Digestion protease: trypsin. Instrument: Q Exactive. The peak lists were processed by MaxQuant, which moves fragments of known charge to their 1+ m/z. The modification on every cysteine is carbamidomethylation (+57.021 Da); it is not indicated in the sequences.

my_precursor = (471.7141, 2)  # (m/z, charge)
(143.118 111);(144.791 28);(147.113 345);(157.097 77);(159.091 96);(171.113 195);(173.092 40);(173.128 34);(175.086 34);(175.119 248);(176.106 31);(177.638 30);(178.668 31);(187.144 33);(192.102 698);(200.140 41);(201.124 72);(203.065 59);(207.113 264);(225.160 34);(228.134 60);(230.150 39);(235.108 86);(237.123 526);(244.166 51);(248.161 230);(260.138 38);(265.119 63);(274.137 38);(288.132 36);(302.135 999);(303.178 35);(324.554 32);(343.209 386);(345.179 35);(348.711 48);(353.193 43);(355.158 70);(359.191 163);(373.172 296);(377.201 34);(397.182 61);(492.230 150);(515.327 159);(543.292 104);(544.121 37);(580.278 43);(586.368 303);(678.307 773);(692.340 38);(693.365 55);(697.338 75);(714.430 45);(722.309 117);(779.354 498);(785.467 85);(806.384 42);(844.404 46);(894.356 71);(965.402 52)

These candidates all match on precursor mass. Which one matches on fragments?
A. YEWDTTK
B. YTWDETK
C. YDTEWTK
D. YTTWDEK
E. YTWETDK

The answer is YTWDETK, option B. Ion types: b and y; matched: 3 for A, 7 for B, 3 for C, 4 for D and 5 for E.

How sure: 0.99
Explained peaks: y1 (147.113), imm W (159.091), y2-18 (230.150), a2 (237.123), y2 (248.161), b2 (265.119), y3-18 (359.191), y3 (377.201), y4 (492.230), y5 (678.307), y6 (779.354)